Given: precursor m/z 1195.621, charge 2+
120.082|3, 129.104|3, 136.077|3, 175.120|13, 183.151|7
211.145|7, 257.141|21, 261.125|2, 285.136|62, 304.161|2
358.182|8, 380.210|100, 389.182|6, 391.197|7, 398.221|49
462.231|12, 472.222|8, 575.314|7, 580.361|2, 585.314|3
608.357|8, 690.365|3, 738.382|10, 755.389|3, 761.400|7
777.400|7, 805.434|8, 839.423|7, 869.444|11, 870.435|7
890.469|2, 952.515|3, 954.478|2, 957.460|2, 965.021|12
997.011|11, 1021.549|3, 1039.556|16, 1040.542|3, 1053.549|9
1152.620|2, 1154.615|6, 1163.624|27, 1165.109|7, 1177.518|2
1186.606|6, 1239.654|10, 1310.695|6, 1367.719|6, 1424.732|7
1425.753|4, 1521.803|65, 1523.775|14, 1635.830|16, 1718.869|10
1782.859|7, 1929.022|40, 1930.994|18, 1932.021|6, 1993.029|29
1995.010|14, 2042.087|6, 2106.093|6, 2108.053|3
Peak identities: 175.12 is y1 | 304.16 is y2 | 391.20 is y3 | 462.23 is y4 | 575.31 is y5 | 738.38 is y6 | 839.42 is y7 | 952.52 is y8 | 1039.56 is y9 | 1152.62 is y10 | 1239.65 is y11 | 1310.70 is y12 | 1367.72 is y13 | 1424.73 is y14 | 1521.80 is y15 | 761.40 is y15++ | 1635.83 is y16 | 1782.86 is y17 | 1993.03 is y19 | 997.01 is y19++ | 2106.09 is y20 | 1053.55 is y20++ | 285.14 is b2 | 398.22 is b3 | 608.36 is b5 | 755.39 is b6 | 869.44 is b7 | 1929.02 is b18 | 1021.55 is y9-H2O | 1718.87 is y17-CH4SO | 2042.09 is y20-CH4SO | 380.21 is b3-H2O | 805.43 is b7-CH4SO | 257.14 is a2 | 580.36 is a5 | 1186.61 is precursor-H2O++ | 183.15 is int. LP-CO | 211.15 is int. LP | 261.13 is int. IM[Oxidation] | 358.18 is int. PIM[Oxidation] | 472.22 is int. PIM[Oxidation]N | 120.08 is Imm-F | 136.08 is Imm-Y
Leading candidate: HFLPIM[Oxidation]NPGGASISLTYIASER, very strong, 99%
Modifications: oxidation on M6
Elemental formula: C107H168N28O32S
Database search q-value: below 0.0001
Stretches of unproven order: H1-F2, P4-I5

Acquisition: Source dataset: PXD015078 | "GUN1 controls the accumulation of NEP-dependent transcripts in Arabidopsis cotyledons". The material is from Arabidopsis thaliana. Recorded for this sample: strain: Col-0; genotype: wild type; material: seedlings (cotyledons); treatment: lincomycin; time: 6 days after sowing; extract: soluble protein fraction. Cleaved with trypsin. Spectrometer: Q Exactive.